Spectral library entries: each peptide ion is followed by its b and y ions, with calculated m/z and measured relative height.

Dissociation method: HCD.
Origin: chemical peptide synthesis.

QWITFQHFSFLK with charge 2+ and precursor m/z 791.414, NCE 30
147.1128	45 = y1
260.1969	34 = y2
315.1452	72 = b2
407.2653	15 = y3
428.2292	22 = b3
527.2795	8 = y8++
577.8033	26 = y9++
634.3453	12 = y10++
641.3657	36 = y5
727.3850	16 = y11++
778.4246	55 = y6
906.4832	30 = y7
1053.5516	44 = y8
1154.5994	100 = y9
1267.6833	60 = y10

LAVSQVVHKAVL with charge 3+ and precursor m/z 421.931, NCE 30
132.1019	66 = y1
185.1284	100 = b2
231.1703	31 = y2
284.1969	7 = b3
371.2289	7 = b4
383.2527	7 = y7++
430.3024	32 = y4
447.2820	19 = y8++
481.7927	8 = b9++
490.7980	88 = y9++
540.3322	48 = y10++
567.3613	63 = y5
575.8508	41 = y11++
666.4297	53 = y6
765.4981	41 = y7
893.5567	7 = y8
980.5887	36 = y9

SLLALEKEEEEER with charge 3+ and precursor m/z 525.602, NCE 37
175.1190	26 = y1
201.1234	80 = b2
304.1616	38 = y2
314.2074	15 = b3
385.2445	3 = b4
433.2041	18 = y3
474.7171	47 = y7++
539.2384	21 = y8++
562.2467	25 = y4
595.7804	30 = y9++
631.2990	48 = y10++
687.8410	26 = y11++
691.2893	50 = y5
820.3319	100 = y6
948.4269	66 = y7
1077.4695	47 = y8
1190.5536	14 = y9
1261.5907	4 = y10

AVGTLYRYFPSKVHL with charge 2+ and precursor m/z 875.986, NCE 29
171.1128	3 = b2
269.1608	100 = y2
329.1819	2 = b4
368.2292	17 = y3
442.2660	1 = b5
496.3242	3 = y4
583.3562	1 = y5
680.4090	10 = y6
741.9088	9 = b13++
761.4304	4 = b7
762.4221	3 = y12++
790.9328	4 = y13++
810.4383	37 = b14++
827.4774	2 = y7
924.4938	3 = b8
990.5407	1 = y8
1071.5621	17 = b9
1146.6418	1 = y9
1255.6470	5 = b11
1309.7052	2 = y10
1383.7419	18 = b12
1422.7892	1 = y11
1482.8103	31 = b13
1580.8584	1 = y13

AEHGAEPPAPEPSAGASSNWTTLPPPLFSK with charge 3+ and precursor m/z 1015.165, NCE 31
147.1128	1 = y1
234.1448	3 = y2
338.1459	5 = b3
381.2133	5 = y3
393.2314	1 = y7++
395.1674	9 = b4
466.2045	8 = b5
591.3501	11 = y5
595.2471	40 = b6
688.4028	26 = y6
692.2998	4 = b7
699.8179	2 = b15++
735.3364	2 = b16++
778.8524	1 = b17++
785.4556	100 = y7
789.3526	1 = b8
860.3897	18 = b9
879.3899	1 = b19++
898.5397	6 = y8
972.4296	3 = b20++
979.5045	2 = y19++
999.5873	4 = y9
1086.4851	13 = b11
1100.6350	8 = y10
1225.1235	2 = y24++
1286.7144	2 = y11
1341.6069	2 = b14
1400.7573	2 = y12
1469.6655	2 = b16
1487.7893	1 = y13
1757.7726	1 = b19

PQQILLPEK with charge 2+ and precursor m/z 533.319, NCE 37
147.1128	19 = y1
226.1186	41 = b2
276.1554	11 = y2
354.1772	38 = b3
373.2082	100 = y3
467.2613	25 = b4
486.2922	18 = y4
580.3453	14 = b5
599.3763	9 = y5
693.4294	5 = b6
712.4603	7 = y6
840.5189	7 = y7
968.5775	4 = y8

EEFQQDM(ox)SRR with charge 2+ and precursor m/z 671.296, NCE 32
175.1190	42 = y1
259.0925	33 = b2
331.2201	3 = y2
404.6902	2 = y6++
406.1609	10 = b3
418.2521	6 = y3
468.7194	2 = y7++
534.2195	12 = b4
542.2537	37 = y8++
565.2875	29 = y4
606.7750	23 = y9++
662.2780	100 = b5
680.3145	4 = y5
777.3050	12 = b6
808.3730	2 = y6
1167.4735	6 = b9

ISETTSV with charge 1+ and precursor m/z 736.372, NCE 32
118.0863	6 = y1
201.1234	96 = b2
205.1183	100 = y2
306.1660	39 = y3
330.1660	44 = b3
407.2137	21 = y4
431.2137	59 = b4
532.2613	16 = b5
536.2562	7 = y5

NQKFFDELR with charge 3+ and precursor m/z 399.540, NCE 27
144.6051	1 = y2++
175.1190	36 = y1
209.1264	1 = y3++
243.1088	9 = b2
266.6399	6 = y4++
288.2030	96 = y2
340.1741	5 = y5++
371.2037	2 = b3
413.7083	4 = y6++
417.2456	88 = y3
477.7558	21 = y7++
518.2722	10 = b4
532.2725	100 = y4
541.7851	1 = y8++
679.3409	27 = y5
826.4094	26 = y6

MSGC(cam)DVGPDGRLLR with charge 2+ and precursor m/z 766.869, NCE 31
175.1190	26 = y1
219.0798	2 = b2
288.2030	2 = y2
401.2871	2 = y3
442.2591	5 = y8++
491.7932	100 = y9++
549.3067	2 = y10++
551.1589	10 = b5
614.4097	46 = y5
650.2272	6 = b6
657.8328	6 = y12++
701.3488	6 = y13++
707.2487	2 = b7
883.5108	3 = y8
919.3284	14 = b9
1358.6191	11 = b13

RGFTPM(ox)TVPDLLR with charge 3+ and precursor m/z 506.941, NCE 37
175.1190	15 = y1
280.1530	9 = b5++
288.2030	2 = y2
307.1870	8 = y5++
353.6707	4 = b6++
361.1983	4 = b3
401.2871	36 = y3
462.2459	54 = b4
516.3140	9 = y4
613.3668	100 = y5
706.3341	12 = b6
712.4352	4 = y6
807.3818	8 = b7
813.4828	9 = y7

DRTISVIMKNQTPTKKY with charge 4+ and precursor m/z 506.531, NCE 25
182.0812	29 = y1
318.6894	14 = y5++
451.2516	29 = y11+++
486.2671	14 = b4
490.2640	14 = y8++
554.3115	29 = y9++
573.2991	43 = b5
614.6804	14 = b16+++
619.8317	100 = y10++
636.3715	71 = y5
643.8479	29 = b11++
672.3675	86 = b6
676.3738	57 = y11++
785.4516	14 = b7

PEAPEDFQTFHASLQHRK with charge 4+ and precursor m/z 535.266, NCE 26
227.1026	28 = b2
298.1397	28 = b3
408.8914	8 = y10+++
440.2728	8 = y3
488.7754	20 = y8++
500.6004	20 = y12+++
524.2351	8 = b5
562.3096	24 = y9++
612.8334	76 = y10++
614.3078	100 = y15+++
637.9869	56 = y16+++
639.2620	56 = b6
676.8627	36 = y11++
750.3969	8 = y12++
786.3304	8 = b7
807.9104	12 = y13++
872.4317	8 = y14++
920.9581	4 = y15++

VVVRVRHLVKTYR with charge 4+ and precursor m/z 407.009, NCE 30
175.1190	36 = y1
199.1441	5 = b2
220.1186	7 = y3++
282.8522	1 = b7+++
284.1661	8 = y4++
338.1823	37 = y2
355.2452	6 = b6++
396.2680	5 = b10+++
423.7747	42 = b7++
429.9506	8 = b11+++
439.2299	79 = y3
476.2966	42 = y11+++
480.3167	63 = b8++
509.3195	100 = y12+++
529.8509	41 = b9++
567.3250	42 = y4
593.8984	30 = b10++
666.3933	7 = y5
709.4832	5 = b6